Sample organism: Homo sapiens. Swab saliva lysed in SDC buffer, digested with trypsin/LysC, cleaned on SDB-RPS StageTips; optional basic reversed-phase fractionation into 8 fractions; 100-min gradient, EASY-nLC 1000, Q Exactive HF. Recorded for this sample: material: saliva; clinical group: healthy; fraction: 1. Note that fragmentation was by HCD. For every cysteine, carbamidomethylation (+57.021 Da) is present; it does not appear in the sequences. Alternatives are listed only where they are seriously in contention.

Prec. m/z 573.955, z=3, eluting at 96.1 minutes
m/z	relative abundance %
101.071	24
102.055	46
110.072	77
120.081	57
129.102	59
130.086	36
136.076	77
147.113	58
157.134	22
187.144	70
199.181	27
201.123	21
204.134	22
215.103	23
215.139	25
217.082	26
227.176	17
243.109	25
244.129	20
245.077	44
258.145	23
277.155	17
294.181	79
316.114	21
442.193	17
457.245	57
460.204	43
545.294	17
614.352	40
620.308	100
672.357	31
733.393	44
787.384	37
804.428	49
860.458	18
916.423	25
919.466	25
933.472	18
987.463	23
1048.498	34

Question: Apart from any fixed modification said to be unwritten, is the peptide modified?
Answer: No, none to report.

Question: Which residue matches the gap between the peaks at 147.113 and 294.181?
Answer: A gap of 147.068 fits phenylalanine (F), residue mass 147.068.

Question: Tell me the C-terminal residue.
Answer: Residue: lysine (K).

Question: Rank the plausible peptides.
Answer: KDTDIVDEAIYYFK [secure]

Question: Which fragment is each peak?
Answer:
mz,ion
620.308,y4
294.181,y2
136.076,immonium Y
129.102,y1-H2O
147.113,y1
120.081,immonium F
457.245,y3
804.428,y6
102.055,immonium E
733.393,y5
245.077,internal DE
460.204,b4
787.384,b7
130.086,y1-NH3
1048.498,y8
672.357,b6
217.082,internal DT
916.423,b8
987.463,b9
215.103,internal VD
316.114,internal DEA
244.129,b2
933.472,y7
277.155,y2-NH3
442.193,b4-H2O

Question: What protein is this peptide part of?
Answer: Actin-related protein 2/3 complex subunit 3 (ARPC3, O15145), residues 37 to 50.

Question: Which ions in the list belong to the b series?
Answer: b2, b4, b6, b7, b8 and b9.

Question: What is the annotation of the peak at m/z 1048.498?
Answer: m/z 1048.498 is labelled y8, which refers to the last 8 residues (DEAIYYFK), charge 1+.